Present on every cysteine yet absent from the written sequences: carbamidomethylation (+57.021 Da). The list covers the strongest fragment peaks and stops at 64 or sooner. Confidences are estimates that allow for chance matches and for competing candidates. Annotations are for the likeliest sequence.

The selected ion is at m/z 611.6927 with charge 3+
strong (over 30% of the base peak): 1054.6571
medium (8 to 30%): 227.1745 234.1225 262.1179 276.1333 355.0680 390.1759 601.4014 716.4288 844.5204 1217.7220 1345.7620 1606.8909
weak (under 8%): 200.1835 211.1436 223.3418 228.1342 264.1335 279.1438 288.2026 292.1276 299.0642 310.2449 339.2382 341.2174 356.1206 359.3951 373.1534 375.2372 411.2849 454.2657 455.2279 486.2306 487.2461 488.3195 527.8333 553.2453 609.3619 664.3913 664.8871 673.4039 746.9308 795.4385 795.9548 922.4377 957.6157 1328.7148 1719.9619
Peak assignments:
ion	m/z
y2+ +IR	288.20
y3+ +S	375.24
y4+ +L	488.32
y5+ +I	601.40
y6+ +D	716.43
y7+ +K	844.52
y8+ +L	957.62
y9+ +P	1054.66
y9++	527.83
y10+ +Y	1217.72
y10++	609.36
y11++ +Q	673.40
y12++ +F	746.93
y13+ +N	1606.89
y14+ +I	1719.96
b2+ +II	227.17
b3+ +N	341.22
b11+	1345.76
y11-H2O++	664.39
y11-NH3++	664.89
y13-NH3++	795.44
b11-NH3+	1328.71
int(PL)	211.14
int(IN)	228.13
int(NF-CO)	234.12
int(NF)	262.12
int(QY-CO)	264.13
int(FQ)	276.13
int(QY)	292.13
int(PLK)	339.24
int(NFQ)	390.18
int(PLKD)	454.27
ID: IINFQYPLKDILSIR (almost certain)
Elemental formula: C87H141N21O22
Calculated mass: 1832.0560 Da
Backbone bonds with an ion: 13 of 14
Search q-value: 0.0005
Neutral mass: 1832.056 Da

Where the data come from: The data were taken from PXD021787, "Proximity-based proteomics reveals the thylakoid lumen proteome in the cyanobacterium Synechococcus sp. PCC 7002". The study covers Synechococcus sp. and Picosynechococcus sp. PCC 7002. Experimental condition: strain: PCC 7002; material: cells; medium: A+ medium, 37 °C, continuous light; treatment: biotin-phenol 2.5 mM 30 min then H2O2 10 mM 1 min (APEX2 labelling); extract: streptavidin enrichment of biotinylated proteins, on-bead trypsin digest. Protease for the digest: trypsin. Analysis was carried out on Q Exactive HF-X. Where isotope peaks gave a fragment's charge, it was converted to its singly charged m/z.